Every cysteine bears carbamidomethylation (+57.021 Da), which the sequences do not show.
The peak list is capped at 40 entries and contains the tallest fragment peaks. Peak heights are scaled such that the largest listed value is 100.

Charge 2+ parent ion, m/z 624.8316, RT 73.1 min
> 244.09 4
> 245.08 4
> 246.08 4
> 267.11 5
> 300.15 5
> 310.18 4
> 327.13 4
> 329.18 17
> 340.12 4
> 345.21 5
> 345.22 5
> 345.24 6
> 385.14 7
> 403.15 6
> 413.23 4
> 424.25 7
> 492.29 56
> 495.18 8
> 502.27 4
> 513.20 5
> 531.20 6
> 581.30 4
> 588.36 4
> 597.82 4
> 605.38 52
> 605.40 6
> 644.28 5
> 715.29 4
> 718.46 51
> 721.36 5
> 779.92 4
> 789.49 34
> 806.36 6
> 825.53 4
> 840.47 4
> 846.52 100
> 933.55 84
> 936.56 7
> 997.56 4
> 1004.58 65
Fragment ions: y_3 (345.22), y_4 (492.29), y_5 (605.38), y_6 (718.46), y_7 (789.49), y_8 (846.52), y_9 (933.55), y_10 (1004.58), b_2 (245.08), b_4 (403.15), b_6 (531.20), b_7 (644.28), y_5-NH3 (588.36), b_4-H2O (385.14), b_6-H2O (513.20), internal SGAL (329.18)
Assignment: DEASGALLFIGR 99%
Modified residues: none | Calculated mass: 1247.6510 Da | Precursor error: -1.9 ppm | Bonds covered: 8 of 11 | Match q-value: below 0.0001 | Measured neutral mass: 1247.649 Da

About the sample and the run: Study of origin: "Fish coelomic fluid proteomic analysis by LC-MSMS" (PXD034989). Digestion was done with trypsin. The mass spectrometer was timsTOF Pro.